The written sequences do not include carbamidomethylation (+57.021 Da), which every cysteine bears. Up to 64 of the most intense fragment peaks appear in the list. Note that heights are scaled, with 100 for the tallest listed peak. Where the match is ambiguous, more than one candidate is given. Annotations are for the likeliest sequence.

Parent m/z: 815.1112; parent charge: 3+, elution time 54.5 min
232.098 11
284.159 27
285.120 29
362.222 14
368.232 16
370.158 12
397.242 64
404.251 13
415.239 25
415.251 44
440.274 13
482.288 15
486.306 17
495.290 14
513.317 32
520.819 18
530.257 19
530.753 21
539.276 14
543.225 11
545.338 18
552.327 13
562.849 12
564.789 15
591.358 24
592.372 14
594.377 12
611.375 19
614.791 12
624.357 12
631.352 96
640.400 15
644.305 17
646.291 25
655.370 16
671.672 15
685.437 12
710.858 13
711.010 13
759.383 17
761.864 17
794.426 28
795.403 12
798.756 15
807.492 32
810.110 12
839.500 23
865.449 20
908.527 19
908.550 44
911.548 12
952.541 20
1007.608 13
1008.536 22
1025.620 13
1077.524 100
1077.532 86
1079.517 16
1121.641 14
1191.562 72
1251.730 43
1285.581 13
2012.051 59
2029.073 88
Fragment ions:
| m/z | ion |
|---|---|
| 631.352 | y6+ |
| 794.426 | y7+ |
| 865.449 | y8+ |
| 1077.532 | y10+ |
| 539.276 | y10++ |
| 1191.562 | y11+ |
| 759.383 | y15++ |
| 2029.073 | y20+ |
| 415.251 | b4+ |
| 1025.620 | b10+ |
| 2012.051 | b20+ |
| 530.257 | y10-H2O++ |
| 530.753 | y10-NH3++ |
| 284.159 | b3-H2O+ |
| 397.242 | b4-H2O+ |
| 807.492 | b8-H2O+ |
| 908.550 | b9-H2O+ |
| 1007.608 | b10-H2O+ |
| 611.375 | PTVLTV internal |
Putative peptide: LSTIPTVLTVVGANPDAYAQAVSR
ID confidence: high, 85%
Other contenders: none in contention
Modifications: none
Molecular formula: C108H179N29O35
Calculated monoisotopic mass: 2442.3118 Da
Explained intensity: 48%
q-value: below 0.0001
Specificity: one end was not made by the enzyme

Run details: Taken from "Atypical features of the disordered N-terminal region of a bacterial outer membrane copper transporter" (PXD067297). The origin of the sample is Caulobacter vibrioides NA1000. Sample details: strain: NA1000; medium: PYE. Protease for the digest: trypsin. Note that the instrument was timsTOF Pro.